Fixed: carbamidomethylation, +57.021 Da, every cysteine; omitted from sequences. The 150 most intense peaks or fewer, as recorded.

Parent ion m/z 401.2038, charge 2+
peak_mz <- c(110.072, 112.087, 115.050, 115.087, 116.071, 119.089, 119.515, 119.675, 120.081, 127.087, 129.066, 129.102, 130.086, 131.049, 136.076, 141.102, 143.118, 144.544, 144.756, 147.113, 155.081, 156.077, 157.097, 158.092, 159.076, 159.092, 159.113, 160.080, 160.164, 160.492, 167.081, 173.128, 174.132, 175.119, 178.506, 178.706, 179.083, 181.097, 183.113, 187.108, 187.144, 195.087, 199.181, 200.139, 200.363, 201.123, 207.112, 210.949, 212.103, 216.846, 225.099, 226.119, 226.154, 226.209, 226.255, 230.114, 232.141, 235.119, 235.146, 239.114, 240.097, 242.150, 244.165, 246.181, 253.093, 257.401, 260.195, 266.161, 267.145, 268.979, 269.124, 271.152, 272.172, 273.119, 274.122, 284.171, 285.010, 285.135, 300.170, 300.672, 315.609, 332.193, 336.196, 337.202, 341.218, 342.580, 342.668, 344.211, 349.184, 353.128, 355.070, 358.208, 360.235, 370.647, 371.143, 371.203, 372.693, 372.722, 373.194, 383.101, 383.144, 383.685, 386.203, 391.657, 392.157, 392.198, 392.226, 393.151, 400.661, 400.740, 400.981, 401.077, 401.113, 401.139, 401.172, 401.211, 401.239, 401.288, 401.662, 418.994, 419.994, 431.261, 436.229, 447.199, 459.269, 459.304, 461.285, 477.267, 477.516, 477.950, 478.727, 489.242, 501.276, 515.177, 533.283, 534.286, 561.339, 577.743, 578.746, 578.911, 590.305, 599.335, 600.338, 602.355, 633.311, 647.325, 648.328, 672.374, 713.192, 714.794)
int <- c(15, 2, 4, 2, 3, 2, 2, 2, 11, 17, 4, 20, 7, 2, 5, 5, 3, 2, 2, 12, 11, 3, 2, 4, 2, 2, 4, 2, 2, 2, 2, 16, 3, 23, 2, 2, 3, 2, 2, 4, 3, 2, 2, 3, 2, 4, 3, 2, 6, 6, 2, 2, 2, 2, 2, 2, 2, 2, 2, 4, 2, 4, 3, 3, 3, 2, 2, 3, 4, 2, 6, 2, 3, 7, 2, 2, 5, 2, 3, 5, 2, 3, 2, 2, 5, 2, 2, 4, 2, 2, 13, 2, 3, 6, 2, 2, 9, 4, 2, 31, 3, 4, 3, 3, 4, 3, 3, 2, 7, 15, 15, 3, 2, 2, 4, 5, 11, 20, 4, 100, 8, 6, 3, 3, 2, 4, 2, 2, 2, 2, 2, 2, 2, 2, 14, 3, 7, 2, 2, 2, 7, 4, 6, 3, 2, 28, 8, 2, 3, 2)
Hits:
1) GPGGPGGFR (99%)
Mods: none
Molecular formula: C35H52N12O10
Precursor mass error: +0.1 ppm
Explained intensity: 21%
Bonds covered: 6 of 8
Protein match: E3 ubiquitin ligase interacting with arginine methyltransferase (A0A0F7SLA5)
Organism: Phaffia rhodozyma
Neutral mass: 800.393 Da
Order taken from the database: G6-F8
Ions assigned:
  112.09 R-17 immonium
  120.08 F immonium
  127.09 a(2)
  155.08 b(2)
  158.09 y(1)-17
  175.12 y(1)
  212.10 b(3)
  267.15 y(5)(2+)
  269.12 b(4)
  372.69 y(8)(2+)
  373.19 y(8)(2+) 13C
  392.20 prec-18(2+)
  436.23 y(4)
  533.28 y(5)
  534.29 y(5) 13C
  590.31 y(6)
  647.33 y(7)
  648.33 y(7) 13C

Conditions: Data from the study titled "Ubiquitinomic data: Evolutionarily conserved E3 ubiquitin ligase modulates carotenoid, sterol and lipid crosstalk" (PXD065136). In terms of species, the sample is from Phaffia rhodozyma. The sample: strain: CBS 6938; genotype: wild type; material: cells; time: 12 h culture; extract: K-ε-GG ubiquitin remnant peptide enrichment. Digestion was done with trypsin. For these measurements the instrument was Q Exactive HF-X and fragmentation was done by HCD.